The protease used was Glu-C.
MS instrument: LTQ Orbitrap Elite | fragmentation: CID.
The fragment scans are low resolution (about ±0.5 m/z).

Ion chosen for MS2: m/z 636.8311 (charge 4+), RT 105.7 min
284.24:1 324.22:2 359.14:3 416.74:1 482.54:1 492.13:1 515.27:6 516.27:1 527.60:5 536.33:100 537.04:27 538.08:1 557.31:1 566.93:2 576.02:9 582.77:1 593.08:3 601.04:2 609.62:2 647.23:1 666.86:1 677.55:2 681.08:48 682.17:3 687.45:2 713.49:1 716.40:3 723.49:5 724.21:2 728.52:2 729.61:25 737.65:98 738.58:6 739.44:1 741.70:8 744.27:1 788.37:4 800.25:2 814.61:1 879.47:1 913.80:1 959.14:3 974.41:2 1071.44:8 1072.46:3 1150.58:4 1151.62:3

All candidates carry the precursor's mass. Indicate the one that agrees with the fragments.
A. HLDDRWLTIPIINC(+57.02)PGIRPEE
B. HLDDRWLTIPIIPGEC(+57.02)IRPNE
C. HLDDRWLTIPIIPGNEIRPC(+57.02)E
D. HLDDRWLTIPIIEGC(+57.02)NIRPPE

It's B: HLDDRWLTIPIIPGEC(+57.02)IRPNE. Matched b and y ions per candidate: 11 for A, 18 for B, 12 for C and 10 for D.

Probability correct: 99%
Annotated peaks:
| m/z | ion |
|---|---|
| 359.14 | y3 |
| 515.27 | y4 |
| 516.27 | y4 isotope |
| 536.33 | y9^2+ |
| 576.02 | b9^2+ |
| 593.08 | y10^2+ |
| 681.08 | b11^2+ |
| 728.52 | b12-H2O^2+ |
| 729.61 | b18^3+ |
| 737.65 | b12^2+ |
| 788.37 | y6 |
| 959.14 | b16^2+ |
| 974.41 | y8 |
| 1071.44 | y9 |
| 1072.46 | y9 isotope |
| 1150.58 | b9 |
| 1151.62 | b9 isotope |